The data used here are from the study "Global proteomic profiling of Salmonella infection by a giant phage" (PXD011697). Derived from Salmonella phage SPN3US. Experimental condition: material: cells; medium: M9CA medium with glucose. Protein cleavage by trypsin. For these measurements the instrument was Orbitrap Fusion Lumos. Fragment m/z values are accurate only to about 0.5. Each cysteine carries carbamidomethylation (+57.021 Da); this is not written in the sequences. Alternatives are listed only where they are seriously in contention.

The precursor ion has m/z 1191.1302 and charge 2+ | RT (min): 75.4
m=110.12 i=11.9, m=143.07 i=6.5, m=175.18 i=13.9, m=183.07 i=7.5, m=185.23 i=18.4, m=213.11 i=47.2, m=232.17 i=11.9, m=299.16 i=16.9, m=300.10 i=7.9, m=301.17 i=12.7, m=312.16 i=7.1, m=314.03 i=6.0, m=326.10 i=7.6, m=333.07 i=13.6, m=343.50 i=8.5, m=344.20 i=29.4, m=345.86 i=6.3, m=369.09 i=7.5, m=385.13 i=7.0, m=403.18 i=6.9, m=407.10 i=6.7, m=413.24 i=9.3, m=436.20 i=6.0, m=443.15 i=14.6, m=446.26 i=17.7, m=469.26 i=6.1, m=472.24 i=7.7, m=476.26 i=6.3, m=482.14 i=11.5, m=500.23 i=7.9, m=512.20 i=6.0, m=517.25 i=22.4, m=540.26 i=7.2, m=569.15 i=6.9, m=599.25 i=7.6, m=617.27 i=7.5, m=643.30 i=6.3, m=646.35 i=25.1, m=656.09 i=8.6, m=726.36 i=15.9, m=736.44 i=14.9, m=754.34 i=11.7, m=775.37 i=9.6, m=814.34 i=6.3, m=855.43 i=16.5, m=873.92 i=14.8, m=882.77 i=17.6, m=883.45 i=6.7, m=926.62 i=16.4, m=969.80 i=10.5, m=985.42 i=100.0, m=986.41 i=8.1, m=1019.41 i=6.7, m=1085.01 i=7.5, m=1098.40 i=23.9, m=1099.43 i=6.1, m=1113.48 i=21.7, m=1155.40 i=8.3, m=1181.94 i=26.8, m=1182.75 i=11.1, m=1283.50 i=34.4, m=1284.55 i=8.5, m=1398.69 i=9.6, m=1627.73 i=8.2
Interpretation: VLMVSSHTQDGLKPLEEALTGR
Confidence: high
Modified residues: none | Calculated mass: 2380.2420 Da | Bond coverage: 19 of 21 | Precursor neutral mass: 2380.246 Da | Order not fixed by the main ion series: V1-L2, P14-L15
Peaks accounted for: 175.18 [y1] | 232.17 [y2] | 333.07 [y3] | 446.26 [y4] | 517.25 [y5] | 646.35 [y6] | 775.37 [y7] | 985.42 [y9] | 1113.48 [y10] | 1283.50 [y12] | 1398.69 [y13] | 1627.73 [y15] | 814.34 [y15^2+] | 882.77 [y16^2+] | 926.62 [y17^2+] | 969.80 [y18^2+] | 1019.41 [y19^2+] | 1085.01 [y20^2+] | 213.11 [b2] | 344.20 [b3] | 443.15 [b4] | 617.27 [b6] | 754.34 [b7] | 855.43 [b8] | 1098.40 [b10] | 1155.40 [b11] | 500.23 [y5-NH3] | 873.92 [y16-H2O^2+] | 326.10 [b3-H2O] | 512.20 [b5-H2O] | 599.25 [b6-H2O] | 736.44 [b7-H2O] | 185.23 [a2] | 726.36 [a7] | 1181.94 [parent-H2O^2+] | 110.12 [imm(H)] | 986.41 [y9 M+1] | 1099.43 [b10 M+1] | 1284.55 [y12 M+1]